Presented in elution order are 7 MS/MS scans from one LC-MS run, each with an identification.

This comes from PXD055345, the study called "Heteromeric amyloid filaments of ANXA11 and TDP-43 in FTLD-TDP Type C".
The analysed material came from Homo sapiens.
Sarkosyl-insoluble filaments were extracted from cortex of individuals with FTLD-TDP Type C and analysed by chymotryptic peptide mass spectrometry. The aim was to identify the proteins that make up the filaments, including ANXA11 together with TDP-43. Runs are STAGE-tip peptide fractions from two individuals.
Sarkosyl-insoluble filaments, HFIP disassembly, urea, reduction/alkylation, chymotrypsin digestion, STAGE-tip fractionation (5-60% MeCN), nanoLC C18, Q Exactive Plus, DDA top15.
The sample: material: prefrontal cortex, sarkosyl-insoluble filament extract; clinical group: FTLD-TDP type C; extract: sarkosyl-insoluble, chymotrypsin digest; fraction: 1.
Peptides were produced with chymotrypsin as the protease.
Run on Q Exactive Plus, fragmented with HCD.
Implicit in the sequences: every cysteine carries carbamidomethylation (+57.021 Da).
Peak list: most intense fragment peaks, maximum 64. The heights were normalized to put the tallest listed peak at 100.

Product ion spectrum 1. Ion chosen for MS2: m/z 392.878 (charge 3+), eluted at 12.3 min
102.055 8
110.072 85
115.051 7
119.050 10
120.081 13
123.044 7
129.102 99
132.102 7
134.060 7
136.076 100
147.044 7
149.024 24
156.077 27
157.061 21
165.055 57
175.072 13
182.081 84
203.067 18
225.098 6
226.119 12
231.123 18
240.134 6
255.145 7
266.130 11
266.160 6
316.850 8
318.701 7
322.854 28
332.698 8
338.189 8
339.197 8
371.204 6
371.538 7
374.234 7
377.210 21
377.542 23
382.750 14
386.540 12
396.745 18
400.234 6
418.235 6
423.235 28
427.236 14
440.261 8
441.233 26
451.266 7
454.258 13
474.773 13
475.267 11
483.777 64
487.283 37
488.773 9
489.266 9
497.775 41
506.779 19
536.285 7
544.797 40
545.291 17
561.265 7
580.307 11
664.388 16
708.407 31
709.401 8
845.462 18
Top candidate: SDKHKREIY at M+1 (0.99)
Modifications: none
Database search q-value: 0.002
Order not fixed by the main ion series: R6-E7
Assigned peaks: 102.055: imm E | 110.072: imm H | 136.076: imm Y | 175.072: a2 | 182.081: y1 | 203.067: b2 | 266.160: internal KH | 386.540: parent-H2O+++ | 423.235: y6++ | 441.233: b7++ | 487.283: y7++ | 488.773: b8-H2O++ | 489.266: b8-NH3++ | 497.775: b8++ | 536.285: y8-NH3++ | 544.797: y8++ | 580.307: y4 | 708.407: y5 | 845.462: y6

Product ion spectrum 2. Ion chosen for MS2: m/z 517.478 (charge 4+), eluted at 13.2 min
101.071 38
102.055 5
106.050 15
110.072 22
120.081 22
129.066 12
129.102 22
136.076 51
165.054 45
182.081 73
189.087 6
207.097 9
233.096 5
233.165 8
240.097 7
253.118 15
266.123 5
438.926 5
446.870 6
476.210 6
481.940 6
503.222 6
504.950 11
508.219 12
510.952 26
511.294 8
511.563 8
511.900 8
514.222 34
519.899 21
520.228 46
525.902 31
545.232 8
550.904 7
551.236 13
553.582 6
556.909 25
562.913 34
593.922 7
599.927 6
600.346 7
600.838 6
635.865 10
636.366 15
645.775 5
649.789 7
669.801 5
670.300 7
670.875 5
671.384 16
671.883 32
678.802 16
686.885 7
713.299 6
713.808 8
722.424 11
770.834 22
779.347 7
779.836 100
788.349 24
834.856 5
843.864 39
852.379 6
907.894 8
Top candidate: EMQSRHGARTSDSDQQAY (0.90)
Modifications: none
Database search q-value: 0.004
Cleavage: one end was not made by the enzyme
Order not fixed by the main ion series: E1-H6, G7-D12, S13-D14
Assigned peaks: 101.071: imm Q | 102.055: a1 | 110.072: imm H | 129.066: internal GA | 136.076: imm Y | 182.081: y1 | 189.087: internal TS | 233.096: a2 | 253.118: y2 | 266.123: internal HGA | 520.228: b14+++ | 562.913: b15+++ | 649.789: y12++ | 669.801: b12-H2O++ | 670.300: b12-NH3++ | 678.802: b12++ | 713.808: b13-NH3++ | 770.834: b14-H2O++ | 779.836: b14++ | 834.856: b15-H2O++ | 843.864: b15++ | 907.894: b16++

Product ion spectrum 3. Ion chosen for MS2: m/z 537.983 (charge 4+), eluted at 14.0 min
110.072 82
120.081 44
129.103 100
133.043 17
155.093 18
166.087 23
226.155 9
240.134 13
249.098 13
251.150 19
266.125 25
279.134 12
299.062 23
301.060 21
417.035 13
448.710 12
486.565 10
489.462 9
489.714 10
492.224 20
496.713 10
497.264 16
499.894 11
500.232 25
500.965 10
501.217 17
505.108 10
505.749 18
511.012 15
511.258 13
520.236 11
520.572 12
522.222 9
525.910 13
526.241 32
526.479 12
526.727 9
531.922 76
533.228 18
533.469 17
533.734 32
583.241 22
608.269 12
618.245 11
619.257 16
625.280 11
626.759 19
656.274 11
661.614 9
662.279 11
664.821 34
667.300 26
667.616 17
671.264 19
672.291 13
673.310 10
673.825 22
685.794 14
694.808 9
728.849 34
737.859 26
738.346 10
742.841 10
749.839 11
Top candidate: CNKCTTREDSPKCKGCF at M+1 (0.90)
Modifications: only the fixed ones
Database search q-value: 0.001
Order not fixed by the main ion series: C1-N2, K3-T5, T6-D9, P11-K12, C13-G15
Assigned peaks: 120.081: imm F | 133.043: a1 | 166.087: y1 | 448.710: y7++ | 492.224: y8++ | 533.228: parent-H2O++++ | 533.469: parent-NH3++++ | 583.241: b9++ | 608.269: b15+++ | 618.245: b10-NH3++ | 625.280: y15+++ | 626.759: b10++ | 661.614: b16+++ | 671.264: y5 | 742.841: y12++

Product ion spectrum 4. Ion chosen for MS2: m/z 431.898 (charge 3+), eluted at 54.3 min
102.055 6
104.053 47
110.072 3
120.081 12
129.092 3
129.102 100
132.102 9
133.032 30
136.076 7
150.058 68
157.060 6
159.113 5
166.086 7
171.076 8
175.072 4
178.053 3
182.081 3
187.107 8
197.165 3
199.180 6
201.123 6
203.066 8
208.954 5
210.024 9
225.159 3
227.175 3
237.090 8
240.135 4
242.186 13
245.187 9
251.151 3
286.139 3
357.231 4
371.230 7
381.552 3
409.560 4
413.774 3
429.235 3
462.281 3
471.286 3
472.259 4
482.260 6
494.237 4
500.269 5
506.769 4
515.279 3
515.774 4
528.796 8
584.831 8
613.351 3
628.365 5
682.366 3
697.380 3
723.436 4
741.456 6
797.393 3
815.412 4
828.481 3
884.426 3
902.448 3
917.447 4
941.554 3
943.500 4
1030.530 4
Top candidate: LKEEKLLSDSM at M+1 (0.90)
Modifications: none
Order not fixed by the main ion series: L1-K2, L7-S8
Assigned peaks: 102.055: imm E | 104.053: imm M | 150.058: y1 | 225.159: b2-NH3 | 237.090: y2 | 242.186: b2 | 371.230: b3 | 429.235: internal LLSD | 462.281: b8-H2O++ | 471.286: b8++ | 482.260: b4-H2O | 500.269: b4 | 515.279: internal KEEK | 528.796: b9++ | 628.365: b5 | 723.436: b6-H2O | 741.456: b6 | 941.554: b8

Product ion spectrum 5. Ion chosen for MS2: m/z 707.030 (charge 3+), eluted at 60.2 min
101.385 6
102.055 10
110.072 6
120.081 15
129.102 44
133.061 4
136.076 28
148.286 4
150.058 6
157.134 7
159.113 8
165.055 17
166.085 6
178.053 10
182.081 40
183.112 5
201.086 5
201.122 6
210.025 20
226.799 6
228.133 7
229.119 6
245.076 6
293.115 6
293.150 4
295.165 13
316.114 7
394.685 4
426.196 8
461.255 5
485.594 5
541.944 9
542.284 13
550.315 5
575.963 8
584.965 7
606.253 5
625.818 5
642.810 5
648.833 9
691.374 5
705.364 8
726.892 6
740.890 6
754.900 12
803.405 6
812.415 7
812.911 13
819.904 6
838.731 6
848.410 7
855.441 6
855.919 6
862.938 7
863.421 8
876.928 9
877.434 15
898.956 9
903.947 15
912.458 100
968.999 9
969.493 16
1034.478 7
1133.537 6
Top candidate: KGPAPRETKDTDIVDEAIY at M+1 (0.90)
Modifications: none
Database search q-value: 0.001
Order not fixed by the main ion series: K1-D12
Assigned peaks: 102.055: imm E | 136.076: imm Y | 182.081: y1 | 295.165: y2 | 316.114: internal DEA | 648.833: b12++ | 705.364: b13++ | 754.900: b14++ | 803.405: b15-H2O++ | 812.415: b15++ | 812.911: b15++ 13C | 876.928: b16++ | 877.434: b16++ 13C | 903.947: b17-NH3++ | 912.458: b17++ | 968.999: b18++ | 969.493: b18++ 13C

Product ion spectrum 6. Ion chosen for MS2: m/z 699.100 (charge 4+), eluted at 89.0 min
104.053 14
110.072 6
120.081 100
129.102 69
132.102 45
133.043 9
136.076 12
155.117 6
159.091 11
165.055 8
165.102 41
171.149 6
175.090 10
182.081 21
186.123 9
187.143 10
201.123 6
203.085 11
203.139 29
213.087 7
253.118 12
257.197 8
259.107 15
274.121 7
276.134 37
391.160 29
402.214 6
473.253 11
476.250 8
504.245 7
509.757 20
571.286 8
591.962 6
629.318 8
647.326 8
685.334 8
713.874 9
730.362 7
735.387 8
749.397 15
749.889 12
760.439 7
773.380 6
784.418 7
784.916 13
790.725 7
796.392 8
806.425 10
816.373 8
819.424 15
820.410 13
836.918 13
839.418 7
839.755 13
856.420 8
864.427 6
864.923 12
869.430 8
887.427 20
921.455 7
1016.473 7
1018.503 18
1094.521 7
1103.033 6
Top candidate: FQDIKKPAEDEWGKTPDAMKAAMAL at M+2 (0.99)
Modifications: none
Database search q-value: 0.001
Order not fixed by the main ion series: F1-Q2, P7-K14, A22-M23
Assigned peaks: 104.053: imm M | 120.081: imm F | 132.102: y1 | 159.091: imm W | 175.090: internal AM-CO | 186.123: internal GK | 203.085: internal AM | 203.139: y2 | 213.087: internal PD | 257.197: internal KK | 259.107: b2-NH3 | 274.121: internal AAM | 276.134: b2 | 391.160: b3 | 402.214: internal AMKA | 473.253: internal WGKT | 476.250: y5 | 504.245: b4 | 509.757: y10++ | 591.962: b15+++ | 735.387: y7 | 760.439: b6 | 796.392: b21+++ | 806.425: y8 | 836.918: b14++ | 839.418: y23+++ | 839.755: y23+++ 13C | 921.455: y9 | 1016.473: y19++ | 1018.503: y10 | 1094.521: b19++

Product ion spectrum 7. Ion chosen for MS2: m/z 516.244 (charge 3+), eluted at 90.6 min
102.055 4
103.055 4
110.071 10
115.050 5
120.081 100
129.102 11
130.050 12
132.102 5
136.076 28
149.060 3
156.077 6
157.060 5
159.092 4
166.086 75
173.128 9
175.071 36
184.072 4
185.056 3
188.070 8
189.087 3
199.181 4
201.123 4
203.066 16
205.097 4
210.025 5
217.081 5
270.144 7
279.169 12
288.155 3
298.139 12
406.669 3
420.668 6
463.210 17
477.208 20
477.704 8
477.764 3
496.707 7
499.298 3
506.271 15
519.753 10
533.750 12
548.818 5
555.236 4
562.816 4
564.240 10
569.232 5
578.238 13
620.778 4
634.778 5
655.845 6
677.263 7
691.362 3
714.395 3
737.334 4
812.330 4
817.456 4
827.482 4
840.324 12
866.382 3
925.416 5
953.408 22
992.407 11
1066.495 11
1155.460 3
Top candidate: DSISEEGHHYLIF (0.90)
Modifications: none
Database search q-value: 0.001
Cleavage: one end was not made by the enzyme
Order not fixed by the main ion series: D1-S2, I3-H9
Assigned peaks: 102.055: imm E | 110.071: imm H | 120.081: imm F | 136.076: imm Y | 166.086: y1 | 173.128: internal SI-CO | 175.071: a2 | 185.056: b2-H2O | 189.087: internal SE-CO | 201.123: internal SI | 203.066: b2 | 217.081: internal SE | 279.169: y2 | 288.155: a3 | 298.139: b3-H2O | 496.707: b9++ | 569.232: b10-H2O++ | 578.238: b10++ | 634.778: b11++ | 992.407: b9 | 1155.460: b10